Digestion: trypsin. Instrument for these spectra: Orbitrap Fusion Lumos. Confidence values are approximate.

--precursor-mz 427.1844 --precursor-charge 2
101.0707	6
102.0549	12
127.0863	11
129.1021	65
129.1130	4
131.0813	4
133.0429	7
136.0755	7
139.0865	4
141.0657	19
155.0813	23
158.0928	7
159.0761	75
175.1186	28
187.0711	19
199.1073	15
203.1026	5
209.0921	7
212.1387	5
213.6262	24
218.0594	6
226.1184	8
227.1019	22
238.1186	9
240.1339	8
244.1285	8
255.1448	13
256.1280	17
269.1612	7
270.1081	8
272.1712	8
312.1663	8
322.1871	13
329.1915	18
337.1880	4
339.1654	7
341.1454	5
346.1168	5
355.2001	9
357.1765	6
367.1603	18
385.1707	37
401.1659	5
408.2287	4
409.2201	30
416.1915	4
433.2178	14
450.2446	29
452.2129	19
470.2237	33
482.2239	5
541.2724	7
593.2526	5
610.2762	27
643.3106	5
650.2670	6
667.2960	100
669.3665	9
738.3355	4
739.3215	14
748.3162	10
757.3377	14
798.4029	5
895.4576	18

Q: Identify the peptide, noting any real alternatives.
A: DAGC(cam)QFR
How sure: firm
Also possible: none found

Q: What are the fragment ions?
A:
m/z 101.07: Imm-Q
m/z 129.11: Imm-R
m/z 133.04: Imm-C(cam)
m/z 158.09: y1-NH3
m/z 159.08: a2
m/z 175.12: y1
m/z 187.07: b2
m/z 322.19: y2
m/z 346.12: int(GC(cam)Q)
m/z 433.22: y3-NH3
m/z 450.24: y3
m/z 593.25: y4-NH3
m/z 610.28: y4
m/z 650.27: y5-NH3
m/z 667.30: y5
m/z 738.34: y6

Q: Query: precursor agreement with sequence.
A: Theoretical m/z = 427.1847, thus error = -0.7 ppm.

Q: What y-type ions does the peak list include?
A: y1, y2, y3, y4, y5 and y6.

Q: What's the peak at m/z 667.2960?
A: What appears at m/z 667.2960 is y5, namely the last 5 residues (GCQFR), charge 1+.